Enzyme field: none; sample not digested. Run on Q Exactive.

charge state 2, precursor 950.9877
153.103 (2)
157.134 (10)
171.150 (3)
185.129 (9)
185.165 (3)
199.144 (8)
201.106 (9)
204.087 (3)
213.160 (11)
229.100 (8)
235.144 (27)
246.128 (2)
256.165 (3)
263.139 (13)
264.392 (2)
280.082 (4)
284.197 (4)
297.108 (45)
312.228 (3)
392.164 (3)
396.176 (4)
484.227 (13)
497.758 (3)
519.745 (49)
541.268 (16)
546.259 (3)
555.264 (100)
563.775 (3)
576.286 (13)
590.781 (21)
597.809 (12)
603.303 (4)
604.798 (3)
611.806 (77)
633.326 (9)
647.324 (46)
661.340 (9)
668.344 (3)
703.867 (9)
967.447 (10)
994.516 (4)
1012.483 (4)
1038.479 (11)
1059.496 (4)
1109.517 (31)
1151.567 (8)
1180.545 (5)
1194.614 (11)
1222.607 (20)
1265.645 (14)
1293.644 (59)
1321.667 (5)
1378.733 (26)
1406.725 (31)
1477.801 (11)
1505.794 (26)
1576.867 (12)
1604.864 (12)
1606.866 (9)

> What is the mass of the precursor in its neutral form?
Using (m/z − 1.00728) × 2, the mass is 1899.961 Da.

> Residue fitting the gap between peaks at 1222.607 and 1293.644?
The distance between the peaks is 71.037, which fits the residue mass of alanine (A), 71.037.

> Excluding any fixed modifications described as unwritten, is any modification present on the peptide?
None.

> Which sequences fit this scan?
- LAPMYYRGAQAAIVVYD 99%

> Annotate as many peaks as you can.
157.134 is a2 | 171.150 is internal-VV-CO | 185.129 is b2 | 185.165 is internal-IV-CO | 199.144 is internal-VV | 201.106 is internal-PM-CO | 213.160 is internal-IV | 229.100 is internal-PM | 235.144 is internal-VY-CO | 256.165 is internal-AAI | 263.139 is internal-VY | 284.197 is internal-AIV | 297.108 is y2 | 312.228 is internal-IVV | 392.164 is internal-PMY | 396.176 is y3 | 576.286 is b5 | 611.806 is b11²⁺ | 647.324 is b12²⁺ | 703.867 is b13²⁺ | 1151.567 is b10 | 1194.614 is a11 | 1222.607 is b11 | 1265.645 is a12 | 1293.644 is b12 | 1378.733 is a13 | 1406.725 is b13 | 1477.801 is a14 | 1505.794 is b14 | 1576.867 is a15 | 1604.864 is b15

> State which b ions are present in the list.
b2, b5, b10, b11, b12, b13, b14 and b15.

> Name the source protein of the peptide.
Ras-related protein Rab-5A (Rab5a, Q9CQD1, Mus musculus), residues 85 to 101 (other genes whose proteins hold it: 2).

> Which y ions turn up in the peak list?
y2 and y3.

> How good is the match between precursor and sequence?
Since the calculated m/z is 950.9849, the error works out to +2.9 ppm.